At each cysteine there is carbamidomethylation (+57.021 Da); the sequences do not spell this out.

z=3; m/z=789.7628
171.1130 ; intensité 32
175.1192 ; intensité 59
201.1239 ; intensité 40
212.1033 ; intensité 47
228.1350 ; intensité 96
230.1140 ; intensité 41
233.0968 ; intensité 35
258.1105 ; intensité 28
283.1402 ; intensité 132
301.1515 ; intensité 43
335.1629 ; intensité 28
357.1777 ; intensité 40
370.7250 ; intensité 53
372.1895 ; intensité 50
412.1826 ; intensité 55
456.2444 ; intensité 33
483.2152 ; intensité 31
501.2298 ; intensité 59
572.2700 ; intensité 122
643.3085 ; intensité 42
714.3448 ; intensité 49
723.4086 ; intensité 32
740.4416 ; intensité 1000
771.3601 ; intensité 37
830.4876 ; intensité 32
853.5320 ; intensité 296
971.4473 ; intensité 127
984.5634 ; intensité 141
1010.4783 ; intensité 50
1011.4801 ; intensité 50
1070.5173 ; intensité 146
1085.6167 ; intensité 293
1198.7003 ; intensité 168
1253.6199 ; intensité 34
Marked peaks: 175.1192: y1; 740.4416: y7; 370.7250: y7^2; 853.5320: y8; 984.5634: y9; 1085.6167: y10; 1198.7003: y11; 230.1140: b3; 301.1515: b4; 372.1895: b5; 501.2298: b6; 572.2700: b7; 643.3085: b8; 714.3448: b9; 771.3601: b10; 971.4473: b12; 1070.5173: b13; 723.4086: y7-17; 212.1033: b3-18; 283.1402: b4-18; 483.2152: b6-18; 233.0968: internal TM; 258.1105: internal GAE; 357.1777: internal GAEV
Putative IDs:
#1 AASAAEAAAGAEVVITMLPNGAILR (0.99)
PTMs: none
Calculated monoisotopic mass: 2366.2628 Da
Mass error: +1.6 ppm
Share of listed intensity explained: 87%
Backbone bonds with an ion: 16 of 24
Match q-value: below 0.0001
Source protein: 3-hydroxyisobutyrate dehydrogenase (Pden_4482, A1BAK2)
Species: Paracoccus denitrificans
Stretches of unproven order: A1-S3, A11-E12, P19-L24

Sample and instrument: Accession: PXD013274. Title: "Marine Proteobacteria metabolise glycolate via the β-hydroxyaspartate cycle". The sample under study is from Paracoccus denitrificans PD1222. Sample conditions: strain: PD1222; material: cells; time: mid-exponential phase; extract: SDS lysate, tryptic peptides (SP3). Digested with trypsin. Recorded on Q Exactive.